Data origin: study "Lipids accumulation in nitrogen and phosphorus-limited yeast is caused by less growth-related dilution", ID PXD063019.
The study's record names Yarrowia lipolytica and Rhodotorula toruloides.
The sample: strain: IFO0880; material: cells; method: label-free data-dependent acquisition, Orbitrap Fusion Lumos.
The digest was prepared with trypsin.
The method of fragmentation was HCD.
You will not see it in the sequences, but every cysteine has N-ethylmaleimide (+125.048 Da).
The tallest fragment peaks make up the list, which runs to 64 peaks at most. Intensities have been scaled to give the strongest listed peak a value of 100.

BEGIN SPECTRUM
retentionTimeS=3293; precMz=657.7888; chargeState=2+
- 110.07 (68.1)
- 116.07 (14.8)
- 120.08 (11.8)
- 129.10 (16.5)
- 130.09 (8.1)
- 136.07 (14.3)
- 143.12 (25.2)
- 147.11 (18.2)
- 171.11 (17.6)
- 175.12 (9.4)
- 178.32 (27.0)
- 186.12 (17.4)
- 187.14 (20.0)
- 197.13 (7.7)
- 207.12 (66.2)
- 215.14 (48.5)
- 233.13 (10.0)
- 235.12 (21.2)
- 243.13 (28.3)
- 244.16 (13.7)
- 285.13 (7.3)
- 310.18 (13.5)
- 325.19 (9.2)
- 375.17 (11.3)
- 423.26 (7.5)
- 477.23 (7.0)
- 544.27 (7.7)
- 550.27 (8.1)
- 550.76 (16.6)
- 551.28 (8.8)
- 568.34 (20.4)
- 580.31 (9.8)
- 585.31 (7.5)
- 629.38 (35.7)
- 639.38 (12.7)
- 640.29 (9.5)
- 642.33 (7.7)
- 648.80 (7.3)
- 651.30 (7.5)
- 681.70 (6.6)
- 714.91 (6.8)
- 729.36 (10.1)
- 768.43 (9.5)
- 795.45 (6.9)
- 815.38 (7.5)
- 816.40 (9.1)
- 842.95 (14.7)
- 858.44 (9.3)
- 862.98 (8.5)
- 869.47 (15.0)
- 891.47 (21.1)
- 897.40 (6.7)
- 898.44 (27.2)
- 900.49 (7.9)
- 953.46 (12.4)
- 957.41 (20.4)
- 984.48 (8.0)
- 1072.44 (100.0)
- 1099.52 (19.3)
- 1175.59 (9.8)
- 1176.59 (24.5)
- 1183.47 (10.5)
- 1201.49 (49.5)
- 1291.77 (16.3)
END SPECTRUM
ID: IEDCSGPICK 99%
PTMs: only the fixed ones
Formula: C55H87N13O20S2
Calculated mass: 1313.5632 Da
Explained intensity: 30%
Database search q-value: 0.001
Stretches of unproven order: P7-I8
Explained peaks:
| m/z | ion |
|---|---|
| 147.11 | y1 |
| 375.17 | y2 |
| 585.31 | y4 |
| 642.33 | y5 |
| 729.36 | y6 |
| 957.41 | y7 |
| 1072.44 | y8 |
| 1201.49 | y9 |
| 243.13 | b2 |
| 129.10 | y1-H2O |
| 130.09 | y1-NH3 |
| 1183.47 | y9-H2O |
| 215.14 | a2 |